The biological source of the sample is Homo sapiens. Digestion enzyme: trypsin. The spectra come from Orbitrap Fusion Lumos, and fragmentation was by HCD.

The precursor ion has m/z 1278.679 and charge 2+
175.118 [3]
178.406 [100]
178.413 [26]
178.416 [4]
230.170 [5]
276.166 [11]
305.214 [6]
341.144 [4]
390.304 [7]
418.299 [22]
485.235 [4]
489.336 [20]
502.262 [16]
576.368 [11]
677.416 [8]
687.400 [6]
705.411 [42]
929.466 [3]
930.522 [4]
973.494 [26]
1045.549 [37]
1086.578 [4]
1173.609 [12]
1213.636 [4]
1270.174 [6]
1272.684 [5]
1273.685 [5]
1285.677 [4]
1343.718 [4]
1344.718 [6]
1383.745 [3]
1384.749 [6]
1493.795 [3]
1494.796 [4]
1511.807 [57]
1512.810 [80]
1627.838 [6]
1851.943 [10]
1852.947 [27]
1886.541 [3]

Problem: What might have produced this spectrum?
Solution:
1) [TMTpro]-LASEPQDPAAVSLPTSSVPETR - secure

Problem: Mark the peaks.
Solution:
y1	175.12
y2	276.17
intact tag	305.21
int(PQD)	341.14
a1	390.30
b1	418.30
y4-NH3	485.24
b2	489.34
y4	502.26
b3	576.37
a4	677.42
b4-H2O	687.40
b4	705.41
b6	930.52
y9	973.49
b7	1045.55
y10	1086.58
y11	1173.61
b9	1213.64
precursor-NH3 2+	1270.17
y12	1272.68
y12 isotope	1273.69
y13	1343.72
y13 isotope	1344.72
b11	1383.75
y15-H2O	1493.80
y15-H2O isotope	1494.80
y15	1511.81
y15 isotope	1512.81
y18	1851.94

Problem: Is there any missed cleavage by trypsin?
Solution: No missed cleavages.

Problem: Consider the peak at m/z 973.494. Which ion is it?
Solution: m/z 973.494 = y9; the last 9 residues (PTSSVPETR), charge 1+.

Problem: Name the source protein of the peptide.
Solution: Mitotic-spindle organizing protein 2A (MZT2A, Q6P582), residues 85 to 106 (shared; other genes: 1).